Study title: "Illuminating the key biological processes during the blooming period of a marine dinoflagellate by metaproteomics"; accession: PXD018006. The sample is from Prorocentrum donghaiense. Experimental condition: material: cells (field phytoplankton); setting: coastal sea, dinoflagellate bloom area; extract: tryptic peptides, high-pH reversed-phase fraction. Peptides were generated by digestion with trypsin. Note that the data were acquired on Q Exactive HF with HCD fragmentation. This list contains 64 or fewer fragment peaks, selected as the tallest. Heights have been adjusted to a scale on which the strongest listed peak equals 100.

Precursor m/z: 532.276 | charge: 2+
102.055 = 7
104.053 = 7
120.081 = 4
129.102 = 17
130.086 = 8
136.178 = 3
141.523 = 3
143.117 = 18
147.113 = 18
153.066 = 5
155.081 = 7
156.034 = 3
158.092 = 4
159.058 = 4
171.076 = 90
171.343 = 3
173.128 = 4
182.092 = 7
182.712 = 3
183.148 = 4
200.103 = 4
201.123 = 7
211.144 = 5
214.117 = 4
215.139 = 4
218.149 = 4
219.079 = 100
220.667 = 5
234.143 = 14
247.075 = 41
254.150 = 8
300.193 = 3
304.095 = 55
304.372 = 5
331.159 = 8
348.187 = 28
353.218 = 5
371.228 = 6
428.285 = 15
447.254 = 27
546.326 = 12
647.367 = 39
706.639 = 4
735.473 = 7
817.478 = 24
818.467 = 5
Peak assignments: 104.053 -> immonium M, 129.102 -> y(1)-H2O, 130.086 -> y(1)-NH3, 147.113 -> y(1), 173.128 -> int TV-CO, 201.123 -> int TV, 214.117 -> int VN, 215.139 -> int LT, 219.079 -> a(2), 234.143 -> y(2), 247.075 -> b(2), 300.193 -> int TVV, 304.095 -> b(3), 331.159 -> y(3)-NH3, 348.187 -> y(3), 371.228 -> int GLTV, 447.254 -> y(4), 546.326 -> y(5), 647.367 -> y(6), 817.478 -> y(8)
Peptide call: DMGLTVVNSK (prob. 99%)
Formula: C44H78N12O16S
Matched intensity: 65%
Bonds covered: 8 of 9
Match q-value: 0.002
Neutral mass: 1062.537 Da
Order not fixed by the main ion series: D1-M2